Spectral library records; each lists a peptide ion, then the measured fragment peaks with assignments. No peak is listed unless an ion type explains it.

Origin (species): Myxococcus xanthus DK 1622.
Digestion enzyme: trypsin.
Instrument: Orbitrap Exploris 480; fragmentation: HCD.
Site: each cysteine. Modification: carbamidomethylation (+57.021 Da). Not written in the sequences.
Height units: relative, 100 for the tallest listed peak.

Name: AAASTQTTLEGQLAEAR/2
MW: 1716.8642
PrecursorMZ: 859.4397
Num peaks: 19
301.151 11 b4
375.199 20 y3
384.190 19 b5-18
446.238 25 y4
512.247 10 b6-18
559.318 19 y5
631.307 11 b7
687.376 10 y6
700.363 17 y13-18^2
709.369 11 y13^2
714.345 10 b8-18
744.400 95 y7
873.444 81 y8
986.527 57 y9
1087.576 77 y10
1188.619 100 y11
1299.656 10 y12-17
1316.682 44 y12
1417.731 61 y13
How sure: 99%

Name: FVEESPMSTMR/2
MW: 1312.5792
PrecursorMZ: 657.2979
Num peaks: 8
361.670 13 y6^2
376.187 12 b3
494.235 14 y4
722.333 63 y6
809.364 46 y7
938.408 39 y8
1049.432 11 y9-18
1067.451 100 y9
How sure: 99%